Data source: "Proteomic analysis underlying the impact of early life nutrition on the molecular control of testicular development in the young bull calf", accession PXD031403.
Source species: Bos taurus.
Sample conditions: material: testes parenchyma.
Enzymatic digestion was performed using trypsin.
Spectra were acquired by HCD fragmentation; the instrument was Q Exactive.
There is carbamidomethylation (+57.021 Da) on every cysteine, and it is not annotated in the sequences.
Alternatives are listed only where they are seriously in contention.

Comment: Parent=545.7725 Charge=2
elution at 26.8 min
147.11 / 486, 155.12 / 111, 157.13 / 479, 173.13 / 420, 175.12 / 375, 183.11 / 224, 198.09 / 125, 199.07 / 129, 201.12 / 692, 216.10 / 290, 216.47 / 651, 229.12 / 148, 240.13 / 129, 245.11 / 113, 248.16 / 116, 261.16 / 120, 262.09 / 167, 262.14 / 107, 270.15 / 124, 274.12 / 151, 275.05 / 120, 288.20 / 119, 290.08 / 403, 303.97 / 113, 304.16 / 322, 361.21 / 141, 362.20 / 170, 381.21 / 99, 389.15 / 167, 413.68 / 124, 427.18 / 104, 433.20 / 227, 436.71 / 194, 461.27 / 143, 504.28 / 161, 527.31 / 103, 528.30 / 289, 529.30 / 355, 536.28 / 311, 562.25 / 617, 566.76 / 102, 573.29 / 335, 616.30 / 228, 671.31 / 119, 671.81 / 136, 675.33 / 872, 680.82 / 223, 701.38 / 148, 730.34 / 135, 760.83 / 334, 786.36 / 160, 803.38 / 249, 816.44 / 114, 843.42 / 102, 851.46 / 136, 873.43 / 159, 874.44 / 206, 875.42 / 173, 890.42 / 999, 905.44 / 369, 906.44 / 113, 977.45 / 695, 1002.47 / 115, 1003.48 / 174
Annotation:
  175.12 y1
  304.16 y2
  433.20 y3
  562.25 y4
  675.33 y5
  890.42 y7
  977.45 y8
  201.12 b2
  529.30 b5
  786.36 y6-NH3
  436.71 y7-H2O++
  183.11 b2-H2O
  270.15 b3-H2O
  173.13 a2
  198.09 internal-SQ-H2O
  216.10 internal-SQ
Top candidate: LSSQLEEER
Chance of being right: 99%
PTMs: none
Monoisotopic mass: 1089.5302 Da
Matched intensity: 42%
Bond coverage: 7 of 8
Protein match: CTTNBP2 N-terminal like (CTTNBP2NL, F1MUH9)
Precursor neutral mass: 1089.530 Da
Likely also present: ICEVEEGDKPDVDK (3+), giving y1 147.11, y2 262.14, b2 274.12, y3 361.21, y5 573.29, y8 873.43, y9 1002.47